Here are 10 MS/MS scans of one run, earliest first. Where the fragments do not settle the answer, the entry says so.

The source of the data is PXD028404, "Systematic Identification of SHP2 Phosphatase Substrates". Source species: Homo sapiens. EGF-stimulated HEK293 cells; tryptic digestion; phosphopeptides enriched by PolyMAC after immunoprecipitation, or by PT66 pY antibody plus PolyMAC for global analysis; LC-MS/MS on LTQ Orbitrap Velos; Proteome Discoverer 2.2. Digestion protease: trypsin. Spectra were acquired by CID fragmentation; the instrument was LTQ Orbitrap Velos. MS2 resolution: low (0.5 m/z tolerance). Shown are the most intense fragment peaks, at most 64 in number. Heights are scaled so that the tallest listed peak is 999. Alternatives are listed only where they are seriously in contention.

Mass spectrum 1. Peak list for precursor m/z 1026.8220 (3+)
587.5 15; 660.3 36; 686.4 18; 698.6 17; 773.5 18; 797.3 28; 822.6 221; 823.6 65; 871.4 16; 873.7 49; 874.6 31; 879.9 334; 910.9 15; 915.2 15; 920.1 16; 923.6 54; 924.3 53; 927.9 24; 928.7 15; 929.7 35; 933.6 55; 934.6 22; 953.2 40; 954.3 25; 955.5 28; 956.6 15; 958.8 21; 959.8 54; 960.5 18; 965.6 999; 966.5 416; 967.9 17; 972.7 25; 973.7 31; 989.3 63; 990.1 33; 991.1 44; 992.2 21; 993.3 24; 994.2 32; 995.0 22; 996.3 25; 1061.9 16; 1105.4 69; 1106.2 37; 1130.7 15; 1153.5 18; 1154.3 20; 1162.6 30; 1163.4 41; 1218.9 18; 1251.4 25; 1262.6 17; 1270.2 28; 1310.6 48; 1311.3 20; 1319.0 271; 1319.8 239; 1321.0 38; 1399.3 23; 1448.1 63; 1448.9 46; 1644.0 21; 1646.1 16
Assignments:
1644.0 → y16
822.6 → y16^2
879.9 → y17^2 +D
923.6 → y18^2 +S
1162.6 → y22^2
1270.2 → y24^2 +SQ
1319.0 → y25^2 +P
955.5 → y9-NH3
965.6 → b18-H2O^2 or y27^3
Sequence: IAPC[+57.0215]PSQDSLYSDPLDSTSAQAGEGVQRK picked at isotope +1
How sure: likely
Other possibilities: IAPC[+57.0215]PSQ[+0.9840]DSLYSDPLDSTSAQAGEGVQRK - unlikely
Protein match: Docking protein 1 (DOK1, Q99704)
Protein's organism: Homo sapiens

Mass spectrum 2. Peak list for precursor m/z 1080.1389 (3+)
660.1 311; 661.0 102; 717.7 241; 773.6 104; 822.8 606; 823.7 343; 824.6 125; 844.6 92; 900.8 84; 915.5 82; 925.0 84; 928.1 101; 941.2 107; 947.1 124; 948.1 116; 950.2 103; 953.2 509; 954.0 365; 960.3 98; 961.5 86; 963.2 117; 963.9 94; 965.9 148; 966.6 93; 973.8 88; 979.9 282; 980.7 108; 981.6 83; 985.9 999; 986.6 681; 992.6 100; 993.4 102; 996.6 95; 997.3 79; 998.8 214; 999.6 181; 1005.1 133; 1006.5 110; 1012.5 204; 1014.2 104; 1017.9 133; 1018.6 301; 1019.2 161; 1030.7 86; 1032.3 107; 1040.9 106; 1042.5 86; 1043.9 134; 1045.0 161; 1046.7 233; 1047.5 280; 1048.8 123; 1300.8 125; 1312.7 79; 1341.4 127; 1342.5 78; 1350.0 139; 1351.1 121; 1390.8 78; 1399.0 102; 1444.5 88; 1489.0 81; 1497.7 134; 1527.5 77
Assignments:
844.6 → y8
660.1 → y13^2
717.7 → y14^2 +D
822.8 → y16^2 +PL
963.9 → y18^2 +S[+79.9663]D
1045.0 → y19^2 +Y
1350.0 → y24^2
1527.5 → y27^2 +PC[+57.0215]P
1018.6 → y27^3
1312.7 → b11
960.3 → b16^2
1047.5 → precursor-H3PO4^3
Sequence: IAPC[+57.0215]PS[+79.9663]QDSLYS[+79.9663]DPLDSTSAQAGEGVQRK picked at isotope +1
How sure: unlikely
Other possibilities: IAPC[+57.0215]PSQDS[+79.9663]LYS[+79.9663]DPLDSTSAQAGEGVQRK picked at isotope +1 - unlikely; IAPC[+57.0215]PS[+79.9663]QDSLY[+79.9663]SDPLDSTSAQAGEGVQRK picked at isotope +1 - unlikely; IAPC[+57.0215]PS[+79.9663]QDS[+79.9663]LYSDPLDSTSAQAGEGVQRK picked at isotope +1 - unlikely

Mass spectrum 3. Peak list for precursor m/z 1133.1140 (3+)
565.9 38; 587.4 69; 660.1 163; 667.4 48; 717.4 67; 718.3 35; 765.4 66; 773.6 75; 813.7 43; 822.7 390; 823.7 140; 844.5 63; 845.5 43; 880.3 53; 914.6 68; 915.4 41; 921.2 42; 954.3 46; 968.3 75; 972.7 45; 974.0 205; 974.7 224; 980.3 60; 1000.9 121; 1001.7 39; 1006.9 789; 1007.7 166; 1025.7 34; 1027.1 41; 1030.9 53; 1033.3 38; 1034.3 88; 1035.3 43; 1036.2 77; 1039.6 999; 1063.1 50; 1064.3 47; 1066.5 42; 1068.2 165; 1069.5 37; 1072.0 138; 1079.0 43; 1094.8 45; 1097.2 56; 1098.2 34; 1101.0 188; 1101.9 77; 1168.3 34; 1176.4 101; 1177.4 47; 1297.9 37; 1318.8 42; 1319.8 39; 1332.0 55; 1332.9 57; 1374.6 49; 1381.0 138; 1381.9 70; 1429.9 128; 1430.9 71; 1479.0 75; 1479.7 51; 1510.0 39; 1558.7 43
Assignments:
587.4 → y5
844.5 → y8 +AGE
972.7 → y9 +Q
1318.8 → y13
660.1 → y13^2
717.4 → y14^2 +D
822.7 → y16^2 +PL
1039.6 → y26^3
1072.0 → y27^3 +P
914.6 → y18-H3PO4^2
1036.2 → y19-H3PO4^2
1176.4 → y21-H3PO4^2
1381.0 → y24-H3PO4^2
1006.9 → y26-H3PO4^3
1374.6 → b11-H3PO4
974.0 → b15-H2O^2
1429.9 → y24^2 or y25-H3PO4^2
845.5 → y8 iso1
1319.8 → y13 iso1
Sequence: IAPC[+57.0215]PS[+79.9663]QDS[+79.9663]LY[+79.9663]S[+79.9663]DPLDSTSAQAGEGVQRK
How sure: probable
Mass error: +4.1 ppm
Explained intensity: 55%
Protein match: Docking protein 1 (DOK1, Q99704)
Protein's organism: Homo sapiens
Stretches of unproven order: I1-A2, C4-D13, P14-L15, S17-A20, A22-E24, G25-K29

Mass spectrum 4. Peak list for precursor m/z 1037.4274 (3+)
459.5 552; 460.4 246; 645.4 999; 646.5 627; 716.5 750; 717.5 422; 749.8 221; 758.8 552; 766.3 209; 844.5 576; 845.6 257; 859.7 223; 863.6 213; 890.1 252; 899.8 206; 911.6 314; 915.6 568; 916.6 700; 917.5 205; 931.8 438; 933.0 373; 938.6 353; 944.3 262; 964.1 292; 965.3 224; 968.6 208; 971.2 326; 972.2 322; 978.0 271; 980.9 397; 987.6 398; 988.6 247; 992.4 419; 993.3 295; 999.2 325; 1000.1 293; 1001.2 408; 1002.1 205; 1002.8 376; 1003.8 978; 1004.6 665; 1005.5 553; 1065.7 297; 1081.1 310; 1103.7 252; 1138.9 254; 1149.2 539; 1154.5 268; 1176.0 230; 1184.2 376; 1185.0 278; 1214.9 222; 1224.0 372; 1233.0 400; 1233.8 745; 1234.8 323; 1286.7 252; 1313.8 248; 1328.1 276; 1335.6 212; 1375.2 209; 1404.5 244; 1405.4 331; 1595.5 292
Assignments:
459.5 → y4
645.4 → y6 +GE
716.5 → y7 +A
844.5 → y8 +Q
915.6 → y9 +A
1002.8 → y10 +S
1103.7 → y11 +T
758.8 → y15^2
899.8 → y17^2 +S[+79.9663]D
980.9 → y18^2 +Y
1081.1 → y20^2 +SL
1138.9 → y21^2 +D
1233.0 → b22^2
1404.5 → b26^2
938.6 → b9-H3PO4
911.6 → b16-H3PO4^2
1184.2 → b22-H3PO4^2
717.5 → y7 iso1
845.6 → y8 iso1
Sequence: IAPC[+57.0215]PS[+79.9663]QDSLYS[+79.9663]DPLDSTSAQAGEGVQR picked at isotope +1
How sure: possible
Other possibilities: IAPC[+57.0215]PS[+79.9663]QDSLY[+79.9663]SDPLDSTSAQAGEGVQR picked at isotope +1 - unlikely; IAPC[+57.0215]PS[+79.9663]QDSLYSDPLDS[+79.9663]TSAQAGEGVQR picked at isotope +1 - unlikely; IAPC[+57.0215]PS[+79.9663]Q[+0.9840]DSLYS[+79.9663]DPLDSTSAQAGEGVQR - unlikely

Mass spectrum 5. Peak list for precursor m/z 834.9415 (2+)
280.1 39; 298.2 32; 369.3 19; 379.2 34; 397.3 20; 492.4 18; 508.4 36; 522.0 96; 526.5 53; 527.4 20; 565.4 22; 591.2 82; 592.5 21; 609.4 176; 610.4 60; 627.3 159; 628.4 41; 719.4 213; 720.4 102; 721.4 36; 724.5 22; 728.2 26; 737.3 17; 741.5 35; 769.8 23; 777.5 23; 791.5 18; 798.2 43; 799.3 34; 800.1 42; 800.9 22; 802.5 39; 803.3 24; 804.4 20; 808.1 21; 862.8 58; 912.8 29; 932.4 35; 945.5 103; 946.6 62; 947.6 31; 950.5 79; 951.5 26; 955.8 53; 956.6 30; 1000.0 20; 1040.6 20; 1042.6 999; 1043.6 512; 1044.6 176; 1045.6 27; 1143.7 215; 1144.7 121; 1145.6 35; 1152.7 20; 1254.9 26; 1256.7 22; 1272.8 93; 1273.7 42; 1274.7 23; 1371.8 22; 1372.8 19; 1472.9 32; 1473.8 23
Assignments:
565.4 → y5
719.4 → y7 +PG
945.5 → y9 +PE
1042.6 → y10 +P
522.0 → y10^2
1143.7 → y11 +T
1272.8 → y12 +E
1371.8 → y13 +V
1472.9 → y14 +T
298.2 → b3 +PVT
397.3 → b4 +V
627.3 → b6 +ET
724.5 → b7 +P
950.5 → b9 +PE
280.1 → b3-H2O
379.2 → b4-H2O
508.4 → b5-H2O
609.4 → b6-H2O
932.4 → b9-H2O
610.4 → b6-H2O iso1
628.4 → b6 iso1
720.4 → y7 iso1
946.6 → y9 iso1
951.5 → b9 iso1
1043.6 → y10 iso1
1144.7 → y11 iso1
1273.7 → y12 iso1
1372.8 → y13 iso1
1473.8 → y14 iso1
Sequence: PVTVETPPEPGATAFR
How sure: probable
Mass error: +9.9 ppm
Explained intensity: 74%
Protein match: Docking protein 1 (DOK1, Q99704)
Protein's organism: Homo sapiens
Stretches of unproven order: P1-V2, P8-E9, P10-G11, A12-R16

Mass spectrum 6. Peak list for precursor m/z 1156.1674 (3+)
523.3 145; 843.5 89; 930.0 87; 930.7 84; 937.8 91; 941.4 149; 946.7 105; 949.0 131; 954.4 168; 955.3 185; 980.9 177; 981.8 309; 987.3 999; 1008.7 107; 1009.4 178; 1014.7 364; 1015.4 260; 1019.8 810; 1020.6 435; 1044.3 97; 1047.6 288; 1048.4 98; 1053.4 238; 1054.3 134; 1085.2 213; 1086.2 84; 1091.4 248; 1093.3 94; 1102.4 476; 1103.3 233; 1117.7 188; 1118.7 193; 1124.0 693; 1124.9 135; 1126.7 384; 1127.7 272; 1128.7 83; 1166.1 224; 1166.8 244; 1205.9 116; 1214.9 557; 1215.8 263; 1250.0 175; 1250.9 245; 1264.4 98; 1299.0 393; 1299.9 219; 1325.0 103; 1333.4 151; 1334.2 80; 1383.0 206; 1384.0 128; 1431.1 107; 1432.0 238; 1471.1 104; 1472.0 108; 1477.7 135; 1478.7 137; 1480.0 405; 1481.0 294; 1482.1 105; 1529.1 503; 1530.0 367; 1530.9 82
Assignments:
523.3 → y5
1126.7 → y10
1477.7 → y13 +PSS[+79.9663]
1102.4 → y19^2
1166.1 → y20^2 +Q
1214.9 → y21^2 +P
1299.0 → y23^2 +PA
1432.0 → y25^2 +VS[+79.9663]
987.3 → y26^3 +P
1529.1 → y27^2 +P
1019.8 → y27^3
1264.4 → b11
941.4 → b9-H3PO4
946.7 → b17-H3PO4^2
1044.3 → b18^2 or y18-H2O^2
1053.4 → y18^2 or y19-H3PO4^2
1250.0 → y22^2 or y23-H3PO4^2
1480.0 → y26^2 or y27-H3PO4^2
1127.7 → y10 iso1
1478.7 → y13 iso1
Sequence: TQT[+79.9663]PPVS[+79.9663]PAPQPTEERLPSS[+79.9663]PVYEDAASFK
How sure: possible
Other possibilities: T[+79.9663]QTPPVS[+79.9663]PAPQPTEERLPSS[+79.9663]PVYEDAASFK - unlikely; TQT[+79.9663]PPVS[+79.9663]PAPQPTEERLPS[+79.9663]SPVYEDAASFK - unlikely; T[+79.9663]QTPPVS[+79.9663]PAPQPTEERLPS[+79.9663]SPVYEDAASFK - unlikely
Protein match: Src substrate cortactin (CTTN, Q14247)
Protein's organism: Homo sapiens

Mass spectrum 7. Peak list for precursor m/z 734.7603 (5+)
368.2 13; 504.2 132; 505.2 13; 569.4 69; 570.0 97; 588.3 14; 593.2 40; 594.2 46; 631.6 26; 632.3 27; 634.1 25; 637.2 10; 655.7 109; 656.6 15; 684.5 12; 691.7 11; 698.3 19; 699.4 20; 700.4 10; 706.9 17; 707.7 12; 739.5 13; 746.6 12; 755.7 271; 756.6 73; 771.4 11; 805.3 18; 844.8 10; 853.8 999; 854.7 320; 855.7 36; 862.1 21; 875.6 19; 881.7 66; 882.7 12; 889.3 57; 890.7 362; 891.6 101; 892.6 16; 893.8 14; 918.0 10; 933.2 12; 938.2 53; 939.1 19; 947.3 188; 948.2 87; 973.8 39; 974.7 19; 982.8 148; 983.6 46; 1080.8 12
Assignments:
755.7 → y13^2
853.8 → y15^2 +PV
889.3 → y16^2 +A
593.2 → y16^3
862.1 → b14^2
890.7 → b15^2 +G
947.3 → b16^2 +L
982.8 → b17^2 +A
Sequence: LTDPKEDPIY[+79.9663]DEPEGLAPVPPQGLYDLPREPK picked at isotope +1
How sure: likely
Other possibilities: LTDPKEDPIY[+79.9663]DEPEGLAPVPPQ[+0.9840]GLYDLPREPK - unlikely
Protein match: Docking protein 1 (DOK1, Q99704)
Protein's organism: Homo sapiens

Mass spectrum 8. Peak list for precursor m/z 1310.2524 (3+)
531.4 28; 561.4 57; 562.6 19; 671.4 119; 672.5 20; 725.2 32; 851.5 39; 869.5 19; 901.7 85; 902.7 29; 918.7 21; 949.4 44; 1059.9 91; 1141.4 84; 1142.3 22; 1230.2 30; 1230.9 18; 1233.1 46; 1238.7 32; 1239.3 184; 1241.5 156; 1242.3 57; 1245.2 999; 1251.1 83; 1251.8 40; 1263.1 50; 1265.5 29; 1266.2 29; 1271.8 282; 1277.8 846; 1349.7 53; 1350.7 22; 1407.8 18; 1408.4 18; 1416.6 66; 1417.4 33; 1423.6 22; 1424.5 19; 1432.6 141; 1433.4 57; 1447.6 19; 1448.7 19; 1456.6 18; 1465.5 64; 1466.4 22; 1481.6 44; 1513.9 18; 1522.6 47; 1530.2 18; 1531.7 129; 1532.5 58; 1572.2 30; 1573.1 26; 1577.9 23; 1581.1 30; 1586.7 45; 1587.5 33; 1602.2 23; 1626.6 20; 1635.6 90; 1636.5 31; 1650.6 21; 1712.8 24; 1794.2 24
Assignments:
561.4 → y5
901.7 → y8 +LNI
1059.9 → y20^2
1141.4 → y21^2 +Y
1481.6 → y27^2
531.4 → b5
1432.6 → y27-H3PO4^2
1531.7 → y29-H3PO4^2
671.4 → b7-H3PO4
869.5 → b9-H3PO4
949.4 → b9-H2O
1712.8 → b16-H3PO4
1465.5 → b28-H3PO4^2
1522.6 → b29-H3PO4^2
1635.6 → b31-H3PO4^2
1277.8 → precursor-H3PO4^3
562.6 → y5 iso1
672.5 → b7-H3PO4 iso1
902.7 → y8 iso1
Sequence: TSARDAS[+79.9663]PTPS[+79.9663]TDAEYPAN[+0.9840]GSGADRIYDLNIPAFVK
How sure: likely
Other possibilities: TSARDAS[+79.9663]PTPS[+79.9663]TDAEYPANGSGADRIYDLN[+0.9840]IPAFVK - unlikely
Protein match: Cytoplasmic protein NCK2 (NCK2, O43639)
Protein's organism: Homo sapiens

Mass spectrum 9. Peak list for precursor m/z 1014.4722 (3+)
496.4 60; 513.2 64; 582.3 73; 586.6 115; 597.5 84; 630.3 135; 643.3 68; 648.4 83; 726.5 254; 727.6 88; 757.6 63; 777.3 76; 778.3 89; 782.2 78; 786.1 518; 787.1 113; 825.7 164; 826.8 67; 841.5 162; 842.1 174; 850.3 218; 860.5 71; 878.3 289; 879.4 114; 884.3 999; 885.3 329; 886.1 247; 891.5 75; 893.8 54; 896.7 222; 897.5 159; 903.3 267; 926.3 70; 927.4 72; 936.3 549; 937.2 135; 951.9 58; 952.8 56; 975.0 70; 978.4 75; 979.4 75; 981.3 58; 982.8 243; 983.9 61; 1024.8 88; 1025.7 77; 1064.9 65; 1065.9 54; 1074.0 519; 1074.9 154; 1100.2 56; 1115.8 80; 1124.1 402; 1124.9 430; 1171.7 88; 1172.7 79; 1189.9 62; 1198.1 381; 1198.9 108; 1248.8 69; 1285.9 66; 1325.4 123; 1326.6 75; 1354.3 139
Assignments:
496.4 → y4
597.5 → y5 +T
726.5 → y6 +E
825.7 → y7 +V
896.7 → y8 +A
1024.8 → y9 +Q
757.6 → y13^2
786.1 → y14^2 +G
850.3 → y15^2 +Q
1124.1 → y20^2
1198.1 → y21^2 +F
1325.4 → y24^2 +PGT
884.3 → y24^3
648.4 → b7
630.3 → b7-H2O
1100.2 → b21-H2O^2
586.6 → y10^2 or b11^2
936.3 → y17^2 or b18^2
1171.7 → y10 or b11
727.6 → y6 iso1
826.8 → y7 iso1
897.5 → y8 iso1
Sequence: C[+47.9847]PSGPGTFTFQTAQGNDIFQAVETAIHR
How sure: likely

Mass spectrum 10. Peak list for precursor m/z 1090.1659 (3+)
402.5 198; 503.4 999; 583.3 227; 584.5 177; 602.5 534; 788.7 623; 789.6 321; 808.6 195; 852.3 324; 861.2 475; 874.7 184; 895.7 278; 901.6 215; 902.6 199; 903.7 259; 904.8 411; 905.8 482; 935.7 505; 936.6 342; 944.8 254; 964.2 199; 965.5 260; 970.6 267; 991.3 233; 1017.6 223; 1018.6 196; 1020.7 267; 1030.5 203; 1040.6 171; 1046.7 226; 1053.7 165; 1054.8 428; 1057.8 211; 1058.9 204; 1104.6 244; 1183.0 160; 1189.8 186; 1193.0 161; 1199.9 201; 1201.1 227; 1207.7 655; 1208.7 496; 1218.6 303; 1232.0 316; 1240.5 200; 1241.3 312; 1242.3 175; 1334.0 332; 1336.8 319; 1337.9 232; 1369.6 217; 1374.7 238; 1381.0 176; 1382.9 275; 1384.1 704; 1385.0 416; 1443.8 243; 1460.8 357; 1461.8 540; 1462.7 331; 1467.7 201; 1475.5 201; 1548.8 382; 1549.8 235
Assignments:
402.5 → y3 +VQR
503.4 → y4 +T
602.5 → y5 +V
788.7 → y6 +W
935.7 → y7 +F
1207.7 → y10 +GSQ
1336.8 → y11 +E
861.2 → y14^2 +PTW
944.8 → y15^2 +S[+79.9663]
1183.0 → y19^2
903.7 → b8
1017.6 → b9 +N
1104.6 → b10 +S
1334.0 → b22^2
1046.7 → y8-NH3
895.7 → y15-H3PO4^2
789.6 → y6 iso1
936.6 → y7 iso1
1208.7 → y10 iso1
1337.9 → y11 iso1
Sequence: LSALEM[+15.9949]LENSLYS[+79.9663]PTWEGSQFWVTVQR picked at isotope +1
How sure: unlikely
Other possibilities: LSALEM[+15.9949]LEN[+0.9840]SLYS[+79.9663]PTWEGSQFWVTVQR - unlikely; LSALEM[+15.9949]LENSLYS[+79.9663]PTWEGSQ[+0.9840]FWVTVQR - unlikely; LSALEM[+15.9949]LENSLY[+79.9663]SPTWEGSQFWVTVQR picked at isotope +1 - unlikely